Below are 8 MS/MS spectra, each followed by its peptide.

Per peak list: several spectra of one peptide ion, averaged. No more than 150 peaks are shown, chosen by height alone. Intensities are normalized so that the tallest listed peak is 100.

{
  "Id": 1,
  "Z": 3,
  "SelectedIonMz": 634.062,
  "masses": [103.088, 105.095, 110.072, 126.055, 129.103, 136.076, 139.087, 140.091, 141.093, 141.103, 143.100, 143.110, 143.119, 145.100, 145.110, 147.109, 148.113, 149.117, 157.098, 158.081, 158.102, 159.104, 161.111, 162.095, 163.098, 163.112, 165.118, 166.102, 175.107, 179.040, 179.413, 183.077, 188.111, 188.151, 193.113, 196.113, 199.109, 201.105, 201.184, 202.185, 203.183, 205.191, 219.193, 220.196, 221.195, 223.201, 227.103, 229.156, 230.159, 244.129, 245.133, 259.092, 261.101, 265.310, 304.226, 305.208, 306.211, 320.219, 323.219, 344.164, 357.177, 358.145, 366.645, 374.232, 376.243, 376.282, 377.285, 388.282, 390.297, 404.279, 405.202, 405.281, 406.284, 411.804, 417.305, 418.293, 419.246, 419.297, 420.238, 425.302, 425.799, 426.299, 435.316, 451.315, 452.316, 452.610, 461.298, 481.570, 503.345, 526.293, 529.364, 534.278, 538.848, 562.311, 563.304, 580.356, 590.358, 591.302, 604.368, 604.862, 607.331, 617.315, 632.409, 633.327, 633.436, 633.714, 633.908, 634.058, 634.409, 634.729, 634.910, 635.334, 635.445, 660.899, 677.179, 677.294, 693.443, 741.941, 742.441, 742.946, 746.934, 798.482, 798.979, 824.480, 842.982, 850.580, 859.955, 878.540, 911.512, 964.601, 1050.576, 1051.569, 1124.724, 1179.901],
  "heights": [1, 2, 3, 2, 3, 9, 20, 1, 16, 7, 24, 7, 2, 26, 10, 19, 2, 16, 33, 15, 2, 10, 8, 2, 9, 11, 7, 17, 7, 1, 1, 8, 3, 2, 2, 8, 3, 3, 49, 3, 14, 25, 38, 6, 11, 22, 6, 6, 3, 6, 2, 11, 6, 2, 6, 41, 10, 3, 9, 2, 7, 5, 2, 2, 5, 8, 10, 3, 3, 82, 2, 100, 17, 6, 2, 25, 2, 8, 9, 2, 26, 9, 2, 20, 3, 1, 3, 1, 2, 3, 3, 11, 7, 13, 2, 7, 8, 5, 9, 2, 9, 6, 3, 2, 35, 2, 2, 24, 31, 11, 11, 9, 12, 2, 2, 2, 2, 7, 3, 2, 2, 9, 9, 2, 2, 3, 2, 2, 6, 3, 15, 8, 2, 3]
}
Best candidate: [iTRAQ8plex]-LK[iTRAQ8plex]PEMIEK[iTRAQ8plex] 90%
What each peak is: 305.208 intact tag, 425.799 b2++, 418.293 b1, 634.058 precursor+++, 451.315 y1, 1050.576 y6, 306.211 intact tag 13C, 426.299 b2++ 13C, 604.368 b5++, 419.297 b1 13C, 1051.569 y6 13C, 741.941 y7++, 538.848 b4++, 580.356 y2, 742.441 y7++ 13C, 390.297 a1, 452.316 y1 13C, 850.580 b2, 824.480 y4, 693.443 y3, 604.862 b5++ 13C, 660.899 b6++, 742.946 y7++ 13C2

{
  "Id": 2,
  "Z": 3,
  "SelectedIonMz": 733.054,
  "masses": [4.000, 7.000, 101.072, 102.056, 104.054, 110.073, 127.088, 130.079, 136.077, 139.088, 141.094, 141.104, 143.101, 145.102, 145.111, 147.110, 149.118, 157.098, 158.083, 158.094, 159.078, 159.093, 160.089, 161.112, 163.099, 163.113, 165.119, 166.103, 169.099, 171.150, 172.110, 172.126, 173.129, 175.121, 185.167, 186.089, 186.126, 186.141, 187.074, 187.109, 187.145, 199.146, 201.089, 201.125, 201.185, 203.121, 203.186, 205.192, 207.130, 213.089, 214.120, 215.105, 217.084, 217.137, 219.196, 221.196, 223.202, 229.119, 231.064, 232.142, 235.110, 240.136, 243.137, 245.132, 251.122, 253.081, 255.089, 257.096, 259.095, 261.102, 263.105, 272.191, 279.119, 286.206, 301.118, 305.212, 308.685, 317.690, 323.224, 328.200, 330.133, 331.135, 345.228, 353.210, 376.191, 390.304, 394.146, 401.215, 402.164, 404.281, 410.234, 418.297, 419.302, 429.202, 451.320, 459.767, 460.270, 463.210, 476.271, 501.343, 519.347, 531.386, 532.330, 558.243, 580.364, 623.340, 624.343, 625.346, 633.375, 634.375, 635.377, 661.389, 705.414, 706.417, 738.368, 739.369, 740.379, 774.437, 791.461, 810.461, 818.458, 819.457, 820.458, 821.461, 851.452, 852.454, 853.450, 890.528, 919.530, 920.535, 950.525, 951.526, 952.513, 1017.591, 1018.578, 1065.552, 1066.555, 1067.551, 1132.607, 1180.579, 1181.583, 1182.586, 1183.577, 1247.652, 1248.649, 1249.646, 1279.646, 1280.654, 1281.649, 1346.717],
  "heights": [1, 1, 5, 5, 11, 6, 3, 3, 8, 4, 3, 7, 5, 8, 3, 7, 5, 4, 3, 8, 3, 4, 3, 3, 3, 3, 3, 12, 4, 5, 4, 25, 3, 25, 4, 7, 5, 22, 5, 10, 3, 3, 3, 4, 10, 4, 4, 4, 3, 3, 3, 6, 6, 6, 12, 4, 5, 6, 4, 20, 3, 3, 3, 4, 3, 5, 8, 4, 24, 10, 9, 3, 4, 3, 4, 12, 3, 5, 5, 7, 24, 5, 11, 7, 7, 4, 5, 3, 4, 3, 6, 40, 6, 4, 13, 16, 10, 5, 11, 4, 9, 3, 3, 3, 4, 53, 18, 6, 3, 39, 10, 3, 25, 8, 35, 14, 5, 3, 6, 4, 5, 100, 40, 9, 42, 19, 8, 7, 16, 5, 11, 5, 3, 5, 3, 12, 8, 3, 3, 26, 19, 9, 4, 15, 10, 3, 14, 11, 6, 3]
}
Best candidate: [iTRAQ8plex]-LTN[Deamidated]ANVVDDVIDFMLGR 99%
What each peak is: 819.457 b5, 623.340 y5, 851.452 y7, 418.297 b1, 820.458 b5 13C, 634.375 b3, 738.368 y6, 1180.579 y10, 175.121 y1, 705.414 b4, 330.133 int. VDD, 232.142 y2, 852.454 y7 13C, 1181.583 y10 13C, 624.343 y5 13C, 1247.652 b9, 1279.646 y11, 739.369 y6 13C, 1065.552 y9, 305.212 intact tag, 476.271 y4, 345.228 y3, 950.525 y8, 104.054 imm. M, 1280.654 y11 13C, 187.109 int. VD-CO, 1248.649 b9 13C, 635.377 b3 13C, 1182.586 y10 13C2, 821.461 b5 13C2, 263.105 int. DF, 519.347 b2, 1066.555 y9 13C, 706.417 b4 13C, 158.094 y1-NH3, 853.450 y7 13C2, 328.200 y3-NH3, 186.089 int. AN, 376.191 int. IDF, 215.105 int. VD, 791.461 a5, 217.137 int. ML-CO, 419.302 b1 13C, 229.119 int. ID, 625.346 y5 13C2, 217.084 int. TN[Deamidated], 1281.649 y11 13C2, 951.526 y8 13C, 1017.591 b7, 171.150 int. VV-CO, 394.146 int. DFM, 331.135 int. VDD 13C, 186.126 int. NV-CO, 740.379 y6 13C2, 187.074 int. N[Deamidated]A, 390.304 a1, 231.064 int. DD, 429.202 int. VVDD, 301.118 int. N[Deamidated]AN, 279.119 int. FM, 1183.577 y10 13C3, 501.343 b2-H2O, 245.132 int. ML, 402.164 int. TN[Deamidated]AN, 201.125 int. ID-CO, 1249.646 b9 13C2, 235.110 int. DF-CO, 251.122 int. FM-CO, 199.146 int. VV, 214.120 int. NV, 1067.551 y9 13C2, 1346.717 b10, 952.513 y8 13C2, 1018.578 b7 13C, 159.078 int. N[Deamidated]A-CO

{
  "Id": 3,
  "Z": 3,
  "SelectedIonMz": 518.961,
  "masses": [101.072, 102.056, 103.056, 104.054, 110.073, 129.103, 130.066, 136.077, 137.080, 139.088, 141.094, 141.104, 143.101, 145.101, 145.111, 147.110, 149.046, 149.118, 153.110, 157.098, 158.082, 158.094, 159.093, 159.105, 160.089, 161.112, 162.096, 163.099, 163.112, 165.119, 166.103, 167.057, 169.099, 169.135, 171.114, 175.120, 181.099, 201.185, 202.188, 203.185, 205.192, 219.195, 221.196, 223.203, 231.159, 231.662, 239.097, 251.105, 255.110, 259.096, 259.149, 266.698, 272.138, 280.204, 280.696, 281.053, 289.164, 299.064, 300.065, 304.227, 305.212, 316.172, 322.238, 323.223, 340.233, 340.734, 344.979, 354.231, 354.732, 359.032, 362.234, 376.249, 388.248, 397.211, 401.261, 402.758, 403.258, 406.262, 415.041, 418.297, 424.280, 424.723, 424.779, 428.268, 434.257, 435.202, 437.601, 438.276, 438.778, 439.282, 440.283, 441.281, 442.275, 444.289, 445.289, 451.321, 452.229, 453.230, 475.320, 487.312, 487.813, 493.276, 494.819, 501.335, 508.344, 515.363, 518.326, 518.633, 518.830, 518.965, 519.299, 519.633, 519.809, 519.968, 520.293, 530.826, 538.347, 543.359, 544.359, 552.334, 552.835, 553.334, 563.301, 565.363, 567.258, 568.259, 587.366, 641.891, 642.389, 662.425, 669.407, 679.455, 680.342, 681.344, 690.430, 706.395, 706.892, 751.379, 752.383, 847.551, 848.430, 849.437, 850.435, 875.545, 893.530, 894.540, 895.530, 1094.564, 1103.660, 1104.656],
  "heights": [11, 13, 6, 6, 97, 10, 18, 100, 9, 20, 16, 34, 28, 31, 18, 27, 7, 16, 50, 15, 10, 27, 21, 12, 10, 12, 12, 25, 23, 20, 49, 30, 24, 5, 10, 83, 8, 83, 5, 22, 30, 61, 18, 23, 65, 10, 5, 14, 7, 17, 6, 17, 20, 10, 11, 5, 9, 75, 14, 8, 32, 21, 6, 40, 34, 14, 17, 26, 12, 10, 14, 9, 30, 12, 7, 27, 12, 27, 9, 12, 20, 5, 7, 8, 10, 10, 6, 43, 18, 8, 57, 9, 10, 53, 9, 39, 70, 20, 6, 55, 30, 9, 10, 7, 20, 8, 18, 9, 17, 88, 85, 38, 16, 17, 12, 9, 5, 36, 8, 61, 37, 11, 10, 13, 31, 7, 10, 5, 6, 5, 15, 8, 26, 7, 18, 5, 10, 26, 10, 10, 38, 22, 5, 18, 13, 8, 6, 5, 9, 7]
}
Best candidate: [iTRAQ8plex]-RVFPAIDYNR 99%
What each peak is: 136.077 imm. Y, 518.965 precursor+++, 519.299 precursor+++ 13C, 175.120 y1, 452.229 y3, 231.159 b1++, 552.334 b7++, 438.276 b5++, 848.430 y7, 519.633 precursor+++ 13C2, 552.835 b7++ 13C, 543.359 b2-NH3, 305.212 intact tag, 567.258 y4, 402.758 b4++, 158.094 y1-NH3, 354.231 b3++, 751.379 y6, 680.342 y5, 849.437 y7 13C, 316.172 int. FPA, 453.230 y3 13C, 272.138 y2-NH3, 690.430 b3-NH3, 875.545 b5, 438.778 b5++ 13C, 519.968 precursor+++ 13C3, 403.258 b4++ 13C, 354.732 b3++ 13C, 397.211 int. PAID, 553.334 b7++ 13C2, 280.696 b2++, 752.383 y6 13C, 847.551 a5, 231.662 b1++ 13C, 435.202 y3-NH3, 494.819 b6++, 137.080 imm. Y 13C, 1103.660 b7, 289.164 y2, 439.282 b5++ 13C2, 544.359 b2-NH3 13C, 679.455 a3, 568.259 y4 13C, 681.344 y5 13C, 1104.656 b7 13C, 424.723 y7++, 850.435 y7 13C2, 1094.564 y9

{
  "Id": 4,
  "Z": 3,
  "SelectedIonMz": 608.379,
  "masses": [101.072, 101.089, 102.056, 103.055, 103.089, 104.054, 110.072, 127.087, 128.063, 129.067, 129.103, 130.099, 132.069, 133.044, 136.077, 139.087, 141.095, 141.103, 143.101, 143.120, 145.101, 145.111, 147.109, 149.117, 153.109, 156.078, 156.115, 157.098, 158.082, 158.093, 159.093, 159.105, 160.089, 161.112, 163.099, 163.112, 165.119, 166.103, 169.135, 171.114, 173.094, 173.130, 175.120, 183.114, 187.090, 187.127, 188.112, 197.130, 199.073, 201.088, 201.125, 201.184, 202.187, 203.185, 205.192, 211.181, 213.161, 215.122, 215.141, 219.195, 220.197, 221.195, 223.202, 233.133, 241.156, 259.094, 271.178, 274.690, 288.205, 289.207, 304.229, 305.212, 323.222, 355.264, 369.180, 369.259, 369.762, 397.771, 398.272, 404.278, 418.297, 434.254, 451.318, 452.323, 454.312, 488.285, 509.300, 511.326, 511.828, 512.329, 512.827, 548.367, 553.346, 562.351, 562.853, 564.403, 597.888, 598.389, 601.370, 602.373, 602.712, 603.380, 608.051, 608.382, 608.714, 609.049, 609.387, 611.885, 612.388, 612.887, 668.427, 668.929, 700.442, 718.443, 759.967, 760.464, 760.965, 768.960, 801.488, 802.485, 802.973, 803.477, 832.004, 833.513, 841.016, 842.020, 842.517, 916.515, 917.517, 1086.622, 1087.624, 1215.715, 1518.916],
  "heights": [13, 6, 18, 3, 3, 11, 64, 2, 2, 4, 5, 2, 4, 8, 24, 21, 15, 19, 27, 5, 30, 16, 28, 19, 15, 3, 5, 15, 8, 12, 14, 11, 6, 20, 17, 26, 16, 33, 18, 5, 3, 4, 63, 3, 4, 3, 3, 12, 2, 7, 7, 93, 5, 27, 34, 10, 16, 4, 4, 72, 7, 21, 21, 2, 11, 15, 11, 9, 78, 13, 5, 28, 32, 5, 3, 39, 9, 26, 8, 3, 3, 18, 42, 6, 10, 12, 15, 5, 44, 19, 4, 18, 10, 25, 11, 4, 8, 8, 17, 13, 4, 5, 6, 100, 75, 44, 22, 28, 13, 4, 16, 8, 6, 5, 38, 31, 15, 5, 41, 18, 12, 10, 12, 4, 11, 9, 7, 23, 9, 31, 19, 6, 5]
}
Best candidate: [iTRAQ8plex]-K[iTRAQ8plex]GIDTVLAELR 99%
What each peak is: 608.382 precursor+++, 288.205 y2, 608.714 precursor+++ 13C, 175.120 y1, 511.828 b4++, 609.049 precursor+++ 13C2, 801.488 y7, 369.259 b1++, 759.967 b9-NH3++, 1086.622 y10, 760.464 b9-NH3++ 13C, 611.885 b6++, 305.212 intact tag, 397.771 b2++, 562.351 b5++, 916.515 y8, 609.387 precursor+++ 13C3, 512.329 b4++ 13C, 1087.624 y10 13C, 802.485 y7 13C, 102.056 imm. E, 601.370 y5, 668.427 b7++, 760.965 b9-NH3++ 13C2, 612.388 b6++ 13C, 289.207 y2 13C, 602.373 y5 13C, 158.093 y1-NH3, 488.285 y4, 271.178 y2-NH3, 562.853 b5++ 13C, 803.477 y7 13C2, 454.312 b3++, 553.346 b5-H2O++, 917.517 y8 13C, 369.762 b1++ 13C, 398.272 b2++ 13C, 668.929 b7++ 13C, 700.442 y6, 1518.916 b9-NH3, 603.380 y5 13C2, 612.887 b6++ 13C2, 512.827 b4++ 13C2

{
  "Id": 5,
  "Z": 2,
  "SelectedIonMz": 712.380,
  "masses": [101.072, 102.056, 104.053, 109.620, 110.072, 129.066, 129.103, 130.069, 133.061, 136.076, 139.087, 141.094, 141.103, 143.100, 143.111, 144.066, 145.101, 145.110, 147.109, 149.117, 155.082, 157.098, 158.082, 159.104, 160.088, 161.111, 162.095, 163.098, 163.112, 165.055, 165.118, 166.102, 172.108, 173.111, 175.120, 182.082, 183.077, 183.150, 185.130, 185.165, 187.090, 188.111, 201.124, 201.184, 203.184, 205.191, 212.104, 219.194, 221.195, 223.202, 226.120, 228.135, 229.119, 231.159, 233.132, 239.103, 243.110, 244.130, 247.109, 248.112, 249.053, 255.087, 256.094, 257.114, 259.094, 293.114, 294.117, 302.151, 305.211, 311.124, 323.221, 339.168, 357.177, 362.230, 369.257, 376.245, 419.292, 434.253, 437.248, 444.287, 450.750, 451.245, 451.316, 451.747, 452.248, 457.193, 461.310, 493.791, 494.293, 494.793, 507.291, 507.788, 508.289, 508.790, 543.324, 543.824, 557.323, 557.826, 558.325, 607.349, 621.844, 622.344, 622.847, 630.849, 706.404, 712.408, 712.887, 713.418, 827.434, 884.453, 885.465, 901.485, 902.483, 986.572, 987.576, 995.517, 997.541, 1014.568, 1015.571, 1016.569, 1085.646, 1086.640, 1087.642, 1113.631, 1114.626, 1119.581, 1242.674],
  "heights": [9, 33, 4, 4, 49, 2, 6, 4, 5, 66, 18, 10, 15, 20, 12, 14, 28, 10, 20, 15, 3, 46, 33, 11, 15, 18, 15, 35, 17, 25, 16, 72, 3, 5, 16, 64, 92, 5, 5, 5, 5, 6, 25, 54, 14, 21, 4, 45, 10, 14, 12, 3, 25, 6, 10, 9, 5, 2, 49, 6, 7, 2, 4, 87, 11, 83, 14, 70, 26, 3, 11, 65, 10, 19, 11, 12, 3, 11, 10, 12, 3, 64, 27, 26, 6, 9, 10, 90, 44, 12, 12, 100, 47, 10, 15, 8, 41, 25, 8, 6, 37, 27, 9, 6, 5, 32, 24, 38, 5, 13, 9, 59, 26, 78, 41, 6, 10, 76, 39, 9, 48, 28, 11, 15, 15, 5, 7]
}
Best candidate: [iTRAQ8plex]-RYYGGLVEY 99%
What each peak is: 507.788 b6++, 293.114 y2-H2O, 986.572 a6, 1014.568 b6, 136.076 imm. Y, 182.082 y1, 451.245 b5++, 901.485 b5, 1085.646 a7, 508.289 b6++ 13C, 557.323 b7++, 987.576 a6 13C, 1015.571 b6 13C, 621.844 b8++, 102.056 imm. E, 1086.640 a7 13C, 622.344 b8++ 13C, 451.747 b5++ 13C, 902.483 b5 13C, 305.211 intact tag, 557.826 b7++ 13C, 1113.631 b7, 1114.626 b7 13C, 294.117 y2-H2O 13C, 884.453 b5-NH3, 1087.642 a7 13C2, 508.790 b6++ 13C2, 461.310 b1, 997.541 b6-NH3, 1016.569 b6 13C2, 885.465 b5-NH3 13C, 622.847 b8++ 13C2, 558.325 b7++ 13C2, 1242.674 b8, 452.248 b5++ 13C2, 607.349 b2-NH3, 827.434 b4-NH3, 228.135 int. GGL, 311.124 y2

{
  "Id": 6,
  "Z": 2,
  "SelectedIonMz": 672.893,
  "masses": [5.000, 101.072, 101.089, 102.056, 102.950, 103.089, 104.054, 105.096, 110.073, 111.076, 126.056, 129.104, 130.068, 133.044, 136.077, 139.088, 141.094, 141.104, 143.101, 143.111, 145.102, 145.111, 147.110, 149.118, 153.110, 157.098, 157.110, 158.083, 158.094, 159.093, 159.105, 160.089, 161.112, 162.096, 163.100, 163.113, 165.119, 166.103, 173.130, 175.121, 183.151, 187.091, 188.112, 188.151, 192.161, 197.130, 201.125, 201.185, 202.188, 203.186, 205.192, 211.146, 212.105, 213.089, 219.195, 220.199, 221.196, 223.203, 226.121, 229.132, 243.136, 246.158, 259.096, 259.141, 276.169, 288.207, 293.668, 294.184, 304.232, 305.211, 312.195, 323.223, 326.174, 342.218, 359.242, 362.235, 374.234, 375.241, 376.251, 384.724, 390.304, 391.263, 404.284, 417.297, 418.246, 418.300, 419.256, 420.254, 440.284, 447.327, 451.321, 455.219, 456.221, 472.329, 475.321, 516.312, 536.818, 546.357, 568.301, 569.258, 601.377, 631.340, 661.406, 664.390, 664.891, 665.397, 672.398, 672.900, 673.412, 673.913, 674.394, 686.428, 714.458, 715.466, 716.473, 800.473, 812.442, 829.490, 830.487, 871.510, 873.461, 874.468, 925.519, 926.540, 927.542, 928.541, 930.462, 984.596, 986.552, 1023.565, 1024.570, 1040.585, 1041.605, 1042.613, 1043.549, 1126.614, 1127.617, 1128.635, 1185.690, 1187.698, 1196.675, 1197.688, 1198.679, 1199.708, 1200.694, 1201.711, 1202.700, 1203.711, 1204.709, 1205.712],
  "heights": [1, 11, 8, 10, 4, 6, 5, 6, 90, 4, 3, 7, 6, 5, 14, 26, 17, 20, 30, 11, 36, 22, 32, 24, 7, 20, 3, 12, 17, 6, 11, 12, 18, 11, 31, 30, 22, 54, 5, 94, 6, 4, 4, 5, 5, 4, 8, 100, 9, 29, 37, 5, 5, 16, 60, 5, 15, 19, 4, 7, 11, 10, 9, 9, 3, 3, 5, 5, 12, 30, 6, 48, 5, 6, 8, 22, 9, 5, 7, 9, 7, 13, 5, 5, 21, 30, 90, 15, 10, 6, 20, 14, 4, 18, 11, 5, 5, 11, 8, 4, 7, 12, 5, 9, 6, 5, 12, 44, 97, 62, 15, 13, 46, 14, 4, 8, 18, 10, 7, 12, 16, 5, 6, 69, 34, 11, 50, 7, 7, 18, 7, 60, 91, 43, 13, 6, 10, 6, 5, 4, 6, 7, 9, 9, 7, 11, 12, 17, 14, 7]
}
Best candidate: [iTRAQ8plex]-NPDIEIIAR 99%
What each peak is: 175.121 y1, 419.256 b1, 926.540 y8, 714.458 y6, 672.900 precursor++, 927.542 y8 13C, 305.211 intact tag, 472.329 y4, 158.094 y1-NH3, 873.461 b5, 420.254 b1 13C, 715.466 y6 13C, 455.219 int. PDIE, 391.263 a1, 631.340 b3, 928.541 y8 13C2, 246.158 y2, 102.056 imm. E, 829.490 y7, 664.390 precursor-NH3++, 568.301 int. PDIEI, 359.242 y3, 229.132 y2-NH3, 986.552 b6, 601.377 y5, 830.487 y7 13C, 664.891 precursor-NH3++ 13C, 342.218 y3-NH3, 326.174 int. PDI, 665.397 precursor-NH3++ 13C2, 874.468 b5 13C, 516.312 b2, 716.473 y6 13C2, 456.221 int. PDIE 13C, 157.110 y1-H2O

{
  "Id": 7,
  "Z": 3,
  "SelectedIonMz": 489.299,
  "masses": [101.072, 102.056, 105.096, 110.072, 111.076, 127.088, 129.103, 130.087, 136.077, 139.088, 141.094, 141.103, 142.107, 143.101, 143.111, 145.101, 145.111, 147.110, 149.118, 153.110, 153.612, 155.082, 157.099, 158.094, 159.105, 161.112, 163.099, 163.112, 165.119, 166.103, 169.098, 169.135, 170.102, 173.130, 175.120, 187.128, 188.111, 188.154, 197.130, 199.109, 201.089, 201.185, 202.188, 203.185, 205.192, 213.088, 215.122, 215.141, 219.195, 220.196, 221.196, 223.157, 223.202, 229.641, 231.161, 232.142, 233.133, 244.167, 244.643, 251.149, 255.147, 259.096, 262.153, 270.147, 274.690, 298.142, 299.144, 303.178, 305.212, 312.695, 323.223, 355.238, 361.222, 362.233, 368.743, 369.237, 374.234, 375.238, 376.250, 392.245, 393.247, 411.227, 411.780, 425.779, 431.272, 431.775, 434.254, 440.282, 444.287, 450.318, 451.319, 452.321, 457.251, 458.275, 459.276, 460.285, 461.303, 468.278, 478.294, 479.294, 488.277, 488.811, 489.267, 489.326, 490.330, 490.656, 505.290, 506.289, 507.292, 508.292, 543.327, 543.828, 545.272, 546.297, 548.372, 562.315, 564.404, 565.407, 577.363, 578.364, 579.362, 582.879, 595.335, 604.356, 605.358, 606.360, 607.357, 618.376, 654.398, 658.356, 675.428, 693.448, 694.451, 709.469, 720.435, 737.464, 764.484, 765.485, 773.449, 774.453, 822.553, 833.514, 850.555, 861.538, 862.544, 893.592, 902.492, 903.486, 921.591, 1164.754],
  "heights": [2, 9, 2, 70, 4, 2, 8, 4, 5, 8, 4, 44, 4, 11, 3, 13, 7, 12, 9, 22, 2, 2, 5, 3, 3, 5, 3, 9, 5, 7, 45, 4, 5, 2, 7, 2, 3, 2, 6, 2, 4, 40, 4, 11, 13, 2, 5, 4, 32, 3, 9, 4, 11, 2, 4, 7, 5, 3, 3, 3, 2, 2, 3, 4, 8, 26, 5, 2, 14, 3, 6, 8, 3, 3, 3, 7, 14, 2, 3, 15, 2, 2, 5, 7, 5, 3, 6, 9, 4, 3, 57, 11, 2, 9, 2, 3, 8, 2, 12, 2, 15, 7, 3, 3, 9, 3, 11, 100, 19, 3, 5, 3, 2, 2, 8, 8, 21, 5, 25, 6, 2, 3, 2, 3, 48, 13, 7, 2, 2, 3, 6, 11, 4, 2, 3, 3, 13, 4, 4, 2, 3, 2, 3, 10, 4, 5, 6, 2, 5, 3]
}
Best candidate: [iTRAQ8plex]-SNVPAELK[iTRAQ8plex] 99%
What each peak is: 506.289 b2, 451.319 y1, 605.358 b3, 298.142 int. PAE, 577.363 a3, 564.404 y2, 507.292 b2 13C, 392.245 b1, 305.212 intact tag, 374.234 y4-NH3++, 606.360 b3 13C, 764.484 y4, 478.294 a2, 452.321 y1 13C, 693.448 y3, 861.538 y5, 102.056 imm. E, 607.357 b3 13C2, 578.364 a3 13C, 675.428 y3-H2O, 902.492 b6, 565.407 y2 13C, 431.272 y5++, 299.144 int. PAE 13C, 862.544 y5 13C, 765.485 y4 13C, 773.449 b5, 694.451 y3 13C, 508.292 b2 13C2, 431.775 y5++ 13C, 903.486 b6 13C, 393.247 b1 13C, 411.227 int. PAEL, 579.362 a3 13C2, 774.453 b5 13C, 479.294 a2 13C

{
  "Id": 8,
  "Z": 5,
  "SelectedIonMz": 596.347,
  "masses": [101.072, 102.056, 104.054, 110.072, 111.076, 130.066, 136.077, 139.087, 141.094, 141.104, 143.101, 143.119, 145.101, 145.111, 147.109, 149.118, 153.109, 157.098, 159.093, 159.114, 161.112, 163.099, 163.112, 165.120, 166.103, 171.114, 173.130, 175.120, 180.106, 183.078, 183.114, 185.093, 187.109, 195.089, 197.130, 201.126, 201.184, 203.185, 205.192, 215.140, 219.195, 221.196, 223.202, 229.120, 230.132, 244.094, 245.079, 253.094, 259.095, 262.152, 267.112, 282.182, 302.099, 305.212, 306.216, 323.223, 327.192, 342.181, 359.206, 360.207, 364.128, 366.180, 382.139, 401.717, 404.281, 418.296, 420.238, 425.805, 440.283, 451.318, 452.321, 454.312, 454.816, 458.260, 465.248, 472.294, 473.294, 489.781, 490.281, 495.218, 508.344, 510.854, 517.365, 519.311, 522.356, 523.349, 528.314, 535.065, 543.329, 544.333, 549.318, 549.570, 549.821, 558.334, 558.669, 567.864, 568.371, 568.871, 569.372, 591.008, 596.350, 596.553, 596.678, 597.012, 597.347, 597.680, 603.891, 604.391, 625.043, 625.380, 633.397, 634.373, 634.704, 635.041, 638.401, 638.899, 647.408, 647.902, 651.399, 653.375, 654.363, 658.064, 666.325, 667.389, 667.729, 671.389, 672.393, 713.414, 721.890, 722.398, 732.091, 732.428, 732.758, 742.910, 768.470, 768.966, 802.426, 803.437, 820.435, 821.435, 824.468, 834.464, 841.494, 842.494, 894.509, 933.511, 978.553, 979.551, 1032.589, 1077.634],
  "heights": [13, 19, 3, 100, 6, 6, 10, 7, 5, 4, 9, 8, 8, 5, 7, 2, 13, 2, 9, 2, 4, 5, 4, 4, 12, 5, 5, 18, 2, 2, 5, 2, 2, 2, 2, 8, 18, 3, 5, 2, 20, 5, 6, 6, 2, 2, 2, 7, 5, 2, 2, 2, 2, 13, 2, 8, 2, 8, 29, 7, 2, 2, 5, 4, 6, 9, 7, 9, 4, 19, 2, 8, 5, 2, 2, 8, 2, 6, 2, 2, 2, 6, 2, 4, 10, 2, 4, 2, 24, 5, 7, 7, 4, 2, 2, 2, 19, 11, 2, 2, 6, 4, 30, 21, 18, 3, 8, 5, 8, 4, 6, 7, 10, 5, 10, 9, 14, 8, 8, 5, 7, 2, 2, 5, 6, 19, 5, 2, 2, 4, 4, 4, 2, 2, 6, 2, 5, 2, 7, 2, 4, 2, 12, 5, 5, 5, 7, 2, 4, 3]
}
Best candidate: [iTRAQ8plex]-LK[iTRAQ8plex]GLDASIEHDIVHGLQALPSR 99%
What each peak is: 110.072 imm. H, 359.206 y3, 543.329 y5, 102.056 imm. E, 671.389 y6, 568.371 b5++, 175.120 y1, 647.408 b7++, 101.072 imm. Q, 305.212 intact tag, 841.494 y8, 568.871 b5++ 13C, 634.704 b12+++ 13C, 638.401 b7-H2O++, 425.805 b2++, 418.296 b1, 638.899 b7-H2O++ 13C, 472.294 y4, 342.181 y3-NH3, 454.312 b3++, 647.902 b7++ 13C, 603.891 b6++, 201.126 int. SI, 143.119 int. GL-CO, 360.207 y3 13C, 634.373 b12+++, 978.553 y9, 654.363 y6-NH3, 253.094 int. HD, 596.350 precursor^5, 768.470 b9++, 667.729 b13+++ 13C, 229.120 int. LD, 510.854 b4++, 489.781 y9++, 111.076 imm. H 13C, 544.333 y5 13C, 382.139 int. EHD, 653.375 y12++, 894.509 b11++, 604.391 b6++ 13C, 183.114 int. SI-H2O, 173.130 int. SI-CO, 635.041 b12+++ 13C2, 454.816 b3++ 13C, 171.114 int. GL, 672.393 y6 13C, 667.389 b13+++, 842.494 y8 13C, 732.091 b15+++, 824.468 y8-NH3, 732.428 b15+++ 13C, 596.553 precursor^5 13C, 1077.634 y10, 195.089 int. HG, 465.248 int. HDIV, 732.758 b15+++ 13C2, 979.551 y9 13C, 364.128 int. EHD-H2O, 768.966 b9++ 13C, 262.152 y2, 558.669 b10+++ 13C, 157.098 int. PS-CO, 495.218 int. IEHD, 327.192 y6-H2O++, 306.216 intact tag 13C, 569.372 b5++ 13C2, 366.180 int. HDI, 185.093 int. PS, 490.281 y9++ 13C, 282.182 int. ALP, 473.294 y4 13C, 267.112 int. EH, 180.106 y3++, 558.334 b10+++

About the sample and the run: Sample source (organism): Escherichia coli. Fragment ions were generated by HCD.